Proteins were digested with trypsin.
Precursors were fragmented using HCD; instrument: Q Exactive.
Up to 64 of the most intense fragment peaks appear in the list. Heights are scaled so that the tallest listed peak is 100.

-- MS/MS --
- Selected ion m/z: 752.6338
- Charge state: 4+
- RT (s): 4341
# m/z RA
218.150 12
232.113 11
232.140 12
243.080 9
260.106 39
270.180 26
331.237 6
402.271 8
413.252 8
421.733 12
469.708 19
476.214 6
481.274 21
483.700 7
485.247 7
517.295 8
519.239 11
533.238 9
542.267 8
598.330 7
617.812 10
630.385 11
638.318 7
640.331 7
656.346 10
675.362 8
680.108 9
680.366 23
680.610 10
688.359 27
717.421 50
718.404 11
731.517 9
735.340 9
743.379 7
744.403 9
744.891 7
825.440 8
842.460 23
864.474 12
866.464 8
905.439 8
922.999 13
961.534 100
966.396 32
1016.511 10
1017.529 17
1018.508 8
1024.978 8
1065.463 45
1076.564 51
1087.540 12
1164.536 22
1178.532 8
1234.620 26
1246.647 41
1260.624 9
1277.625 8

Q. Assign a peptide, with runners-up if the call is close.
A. VC(cam)GDSDKGFVVINQK(gg)GIDPFSLDALAK 99%

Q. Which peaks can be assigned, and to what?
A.
- y2, 218.150
- a2, 232.113
- b2, 260.106
- y3, 331.237
- y4, 402.271
- int(K(gg)GI), 413.252
- y9(2+), 481.274
- b9(2+), 483.700
- int(NQK(gg)), 485.247
- y5, 517.295
- b10(2+), 533.238
- int(NQK(gg)G), 542.267
- int(INQK(gg)), 598.330
- y6, 630.385
- y7, 717.421
- y8, 864.474
- y9, 961.534
- b9, 966.396
- b10, 1065.463
- y10, 1076.564
- b11, 1164.536
- y12, 1246.647
- b12, 1277.625

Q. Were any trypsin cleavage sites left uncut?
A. Yes, 1: after K7.

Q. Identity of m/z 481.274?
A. m/z: 481.274 | Ion: y9(2+) | Description: the last 9 residues (PFSLDALAK), charge 2+

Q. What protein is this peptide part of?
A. T-complex protein 1 subunit zeta (Cct6a, P80317), residues 281 to 307.